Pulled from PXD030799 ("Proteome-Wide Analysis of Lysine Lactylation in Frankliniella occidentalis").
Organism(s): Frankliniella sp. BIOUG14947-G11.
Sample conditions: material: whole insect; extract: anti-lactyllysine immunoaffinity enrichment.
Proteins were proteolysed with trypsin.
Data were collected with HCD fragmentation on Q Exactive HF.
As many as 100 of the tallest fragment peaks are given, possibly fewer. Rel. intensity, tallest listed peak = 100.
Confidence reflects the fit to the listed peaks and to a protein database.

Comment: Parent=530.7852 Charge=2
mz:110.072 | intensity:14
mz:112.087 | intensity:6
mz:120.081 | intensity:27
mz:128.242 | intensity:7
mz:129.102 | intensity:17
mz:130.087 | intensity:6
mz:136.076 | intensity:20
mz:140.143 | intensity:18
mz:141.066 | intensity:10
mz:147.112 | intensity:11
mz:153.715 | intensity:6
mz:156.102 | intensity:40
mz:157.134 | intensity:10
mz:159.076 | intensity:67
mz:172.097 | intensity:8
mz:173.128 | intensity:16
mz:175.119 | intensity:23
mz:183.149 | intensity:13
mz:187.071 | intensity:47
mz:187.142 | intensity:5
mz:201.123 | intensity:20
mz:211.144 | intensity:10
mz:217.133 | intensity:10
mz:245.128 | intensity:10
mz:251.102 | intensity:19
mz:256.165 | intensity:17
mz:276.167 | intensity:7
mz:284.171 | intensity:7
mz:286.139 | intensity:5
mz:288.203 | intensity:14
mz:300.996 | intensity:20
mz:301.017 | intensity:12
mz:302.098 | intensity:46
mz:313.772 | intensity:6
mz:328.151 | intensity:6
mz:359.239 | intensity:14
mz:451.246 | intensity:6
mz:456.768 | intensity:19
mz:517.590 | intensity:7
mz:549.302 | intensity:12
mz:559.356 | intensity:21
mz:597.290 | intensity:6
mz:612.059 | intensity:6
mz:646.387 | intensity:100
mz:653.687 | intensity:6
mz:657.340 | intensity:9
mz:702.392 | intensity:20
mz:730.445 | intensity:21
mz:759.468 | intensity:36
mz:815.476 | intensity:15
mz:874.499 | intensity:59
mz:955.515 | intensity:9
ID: DADLSK(+72.02)ALR, probability 90%
Chemical formula: C44H77N13O17
Theoretical neutral mass: 1059.5560 Da
Mass error: -0.2 ppm
Bonds covered: 7 of 8
Observed mass: 1059.556 Da
Residues whose order the peaks leave open: D1-A2
Labelled peaks: 112.087 (imm. R-NH3) | 159.076 (a(2)) | 173.128 (LS-CO internal) | 175.119 (y(1)) | 187.071 (b(2)) | 201.123 (LS internal) | 288.203 (y(2)) | 302.098 (b(3)) | 359.239 (y(3)) | 559.356 (y(4)) | 646.387 (y(5)) | 759.468 (y(6)) | 874.499 (y(7))